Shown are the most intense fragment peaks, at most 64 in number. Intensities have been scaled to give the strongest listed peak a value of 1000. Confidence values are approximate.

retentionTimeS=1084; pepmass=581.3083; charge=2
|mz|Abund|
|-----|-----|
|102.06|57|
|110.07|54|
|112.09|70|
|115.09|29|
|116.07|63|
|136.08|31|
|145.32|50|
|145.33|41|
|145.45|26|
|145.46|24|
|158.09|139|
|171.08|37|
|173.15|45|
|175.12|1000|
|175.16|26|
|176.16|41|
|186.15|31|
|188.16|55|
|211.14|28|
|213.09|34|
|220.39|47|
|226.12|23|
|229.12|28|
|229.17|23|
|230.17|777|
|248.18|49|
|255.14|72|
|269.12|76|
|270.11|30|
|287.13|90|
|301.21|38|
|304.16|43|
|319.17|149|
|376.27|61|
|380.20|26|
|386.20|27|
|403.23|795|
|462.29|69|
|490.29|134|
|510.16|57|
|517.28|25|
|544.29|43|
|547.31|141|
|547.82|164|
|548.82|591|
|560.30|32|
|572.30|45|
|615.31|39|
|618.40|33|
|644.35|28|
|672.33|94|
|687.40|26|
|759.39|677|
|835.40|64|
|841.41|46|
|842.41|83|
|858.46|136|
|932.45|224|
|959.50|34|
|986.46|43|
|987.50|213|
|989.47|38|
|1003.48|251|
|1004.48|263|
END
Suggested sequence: [TMT6plex]-PYGPDVER
P(correct): 0.99
Modified residues: a TMT 6/10/11-plex tag on the N-terminus
Elemental formula: C49[13C]4H81N12[15N]O16
Bond coverage: 6 of 7
Assignments: 102.06 = imm. E, 112.09 = imm. R-NH3, 136.08 = imm. Y, 158.09 = y1-NH3, 175.12 = y1, 213.09 = int PD, 229.12 = int VE, 230.17 = tag ion, 270.11 = int GPD, 287.13 = y2-NH3, 304.16 = y2, 386.20 = y3-NH3, 403.23 = y3, 462.29 = a2, 490.29 = b2, 547.31 = b3, 572.30 = prec-H2O^2, 615.31 = y5, 672.33 = y6, 759.39 = b5, 835.40 = y7, 858.46 = b6, 959.50 = a7, 987.50 = b7

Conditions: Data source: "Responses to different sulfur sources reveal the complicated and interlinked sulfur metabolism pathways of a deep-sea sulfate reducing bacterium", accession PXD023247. Sample species: Oceanidesulfovibrio marinus. Recorded for this sample: run type: fraction series; strain: CS1; material: cells. Protein cleavage by trypsin. Spectra were recorded on Q Exactive Plus using HCD fragmentation.